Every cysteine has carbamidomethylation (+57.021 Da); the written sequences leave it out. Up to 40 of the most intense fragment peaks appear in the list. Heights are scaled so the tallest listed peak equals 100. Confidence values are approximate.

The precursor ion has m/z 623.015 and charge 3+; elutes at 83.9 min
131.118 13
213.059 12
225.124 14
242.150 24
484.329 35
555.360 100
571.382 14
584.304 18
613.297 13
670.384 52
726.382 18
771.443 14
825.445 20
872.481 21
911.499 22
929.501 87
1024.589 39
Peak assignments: 484.329 is y_4, 555.360 is y_5 +A, 670.384 is y_6 +D, 771.443 is y_7 +T, 872.481 is y_8 +T, 929.501 is y_9 +G, 242.150 is b_2 +LQ, 613.297 is b_7, 726.382 is b_8 +L, 825.445 is b_9 +V, 911.499 is y_9-H2O, 1024.589 is y_10-H2O, 225.124 is b_2-NH3
Assignment: LQAGGGELVIGTTDAPIVR
How sure: secure, 99%
Alternative assignments: none in contention
PTMs: none
Intensity explained: 89%
Bond coverage: 10 of 18
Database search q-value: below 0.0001
Order not shown by the fragments: L1-Q2, A3-E7, P16-R19

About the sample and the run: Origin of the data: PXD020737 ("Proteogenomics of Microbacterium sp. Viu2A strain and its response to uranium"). Source species: Microbacterium sp. Experimental condition: strain: Viu2A. Proteolysis: trypsin. The experiment used Q Exactive HF as its mass spectrometer.